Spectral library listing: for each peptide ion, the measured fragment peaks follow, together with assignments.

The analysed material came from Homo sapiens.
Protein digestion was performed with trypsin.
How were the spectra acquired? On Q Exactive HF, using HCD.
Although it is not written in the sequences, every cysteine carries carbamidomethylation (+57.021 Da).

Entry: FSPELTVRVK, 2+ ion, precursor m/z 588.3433
84.045	8	imm E-H2O
84.082	10	imm K-NH3
85.012	5	?
86.097	16	imm L/I
87.056	5	?
94.762	3	?
101.071	5	?
102.055	4	imm E
103.350	3	?
108.708	4	?
110.072	14	?
120.081	25	imm F
129.102	22	y1-H2O
130.764	3	?
136.076	8	?
147.113	9	y1
152.863	3	?
155.709	3	?
164.677	3	?
174.703	3	?
175.118	5	?
176.020	9	?
187.110	3	?
188.364	3	?
199.107	13	internal PE-CO
207.113	22	a2
213.883	3	?
213.908	3	?
227.102	23	internal PE
235.108	11	b2
247.918	3	?
302.929	8	?
302.972	13	?
333.326	3	?
340.187	6	internal PEL
398.288	3	?
402.281	4	y3
407.245	7	?
462.288	5	y8-H2O 2+
462.784	3	y8-NH3 2+
471.220	5	?
471.293	100	y8 2+
501.349	5	y4
514.808	16	y9 2+
567.777	5	?
577.839	4	?
579.335	3	parent-H2O 2+
602.400	21	y5
612.837	4	?
667.364	4	?
715.484	28	y6
727.412	4	?
763.899	4	?
844.521	14	y7
941.583	27	y8
ID confidence: 0.99

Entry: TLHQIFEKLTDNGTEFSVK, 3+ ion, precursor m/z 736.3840
155.094	15	?
187.144	84	a2
197.129	8	b2-H2O
215.140	9	b2
240.134	24	?
246.182	16	y2
249.098	13	?
251.152	8	internal LH
266.125	51	internal HQ
302.940	35	?
333.213	25	y3
334.189	19	b3-H2O
352.198	71	b3
361.198	10	?
369.226	17	?
379.211	16	internal LHQ
405.215	11	internal FEK
439.750	11	?
448.753	10	?
480.259	67	b4
481.274	8	?
499.278	12	b8 2+
518.293	12	?
546.816	9	b9-H2O 2+
555.820	14	b9 2+
556.799	12	?
593.339	44	b5
609.325	14	y5
653.322	15	?
655.323	24	?
659.002	13	?
659.333	29	?
665.006	94	y17 3+
669.847	19	y12 2+
697.035	9	?
710.372	14	y6
730.703	14	parent-NH3 3+
740.406	21	b6
742.429	10	?
757.371	8	?
767.394	42	y7
783.411	10	?
790.875	8	?
807.906	18	y14 2+
808.401	22	y14 2+ isotope
847.436	10	?
855.938	15	y15-NH3 2+
864.438	36	b15 2+
865.917	13	?
869.453	35	b7
878.477	9	?
881.437	68	y8
919.465	20	y16-H2O 2+
919.963	26	y16-NH3 2+
928.476	24	y16 2+
996.466	55	y9
997.002	32	y17 2+
997.500	61	y17 2+ isotope
1079.509	12	y10-H2O
1097.508	100	y10
1210.589	47	y11
1339.701	9	?
1467.730	14	y13
1614.752	9	?
ID confidence: 0.99

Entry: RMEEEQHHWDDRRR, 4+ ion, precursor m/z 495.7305
138.659	21	?
175.119	49	y1
210.026	45	?
218.244	76	?
244.164	39	y3 2+
252.036	39	?
292.675	37	y4-H2O 2+
293.170	39	y4-NH3 2+
301.678	88	y4 2+
302.951	100	?
456.769	46	?
457.019	38	?
476.716	25	?
484.533	36	?
484.783	46	?
485.028	44	?
486.973	39	?
487.222	49	?
490.279	36	?
491.237	39	?
491.477	70	parent-NH3 4+
491.722	30	?
491.794	36	?
491.971	23	?
511.755	36	y7-H2O 2+
546.234	31	b4
554.197	30	internal HWDD
675.280	46	b5
689.783	46	b10 2+
747.303	40	b11 2+
803.339	59	b6
940.390	53	b7
941.413	26	?
ID confidence: 0.99